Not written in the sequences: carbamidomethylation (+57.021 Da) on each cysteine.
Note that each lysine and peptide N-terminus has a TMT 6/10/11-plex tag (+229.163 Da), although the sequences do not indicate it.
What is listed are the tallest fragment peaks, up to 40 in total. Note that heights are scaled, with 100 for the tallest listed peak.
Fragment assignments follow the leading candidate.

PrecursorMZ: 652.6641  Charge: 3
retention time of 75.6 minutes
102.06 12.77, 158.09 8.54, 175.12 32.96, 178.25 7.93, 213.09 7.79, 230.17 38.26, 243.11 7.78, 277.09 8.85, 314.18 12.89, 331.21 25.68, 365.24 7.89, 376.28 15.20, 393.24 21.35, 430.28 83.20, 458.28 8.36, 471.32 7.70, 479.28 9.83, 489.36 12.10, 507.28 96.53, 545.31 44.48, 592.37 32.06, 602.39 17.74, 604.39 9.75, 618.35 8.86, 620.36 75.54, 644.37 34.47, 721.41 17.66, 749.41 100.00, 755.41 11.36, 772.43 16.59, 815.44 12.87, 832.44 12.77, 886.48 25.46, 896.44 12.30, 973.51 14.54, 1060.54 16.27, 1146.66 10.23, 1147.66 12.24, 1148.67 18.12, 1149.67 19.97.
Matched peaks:
  102.06 Imm-E
  158.09 y1-NH3
  175.12 y1
  230.17 cleaved tag
  243.11 internal-NQ
  277.09 internal-EM(ox)
  314.18 y3-NH3
  331.21 y3
  365.24 a1
  393.24 b1
  430.28 y4
  479.28 a2
  507.28 b2
  545.31 y5
  592.37 a3
  620.36 b3
  644.37 y6
  721.41 a4
  749.41 b4
  755.41 y7-NH3
  772.43 y7
  832.44 b5-CH4SO
  886.48 y8
  896.44 b5
  973.51 y9
  1060.54 y10
Best hit: YNLEM(ox)SSNQVDVGVR
Posterior probability: 0.99
Modifications: oxidation on M5
Molecular formula: C79[13C]4H135N22[15N]O29S
Calculated monoisotopic mass: 1954.9621 Da
Precursor mass error: +4.3 ppm
Backbone bonds with an ion: 13 of 14
Taxon: Desulfitobacterium hafniense

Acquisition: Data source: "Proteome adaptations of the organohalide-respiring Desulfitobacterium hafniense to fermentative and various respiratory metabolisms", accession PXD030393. In terms of species, the sample is from Desulfitobacterium hafniense DCB-2. The sample: strain: DCB-2; material: cells; extract: OFF-Gel peptide fraction; fraction: 01. The protease used was trypsin. The spectra come from Orbitrap Fusion Lumos, and fragmentation was by HCD.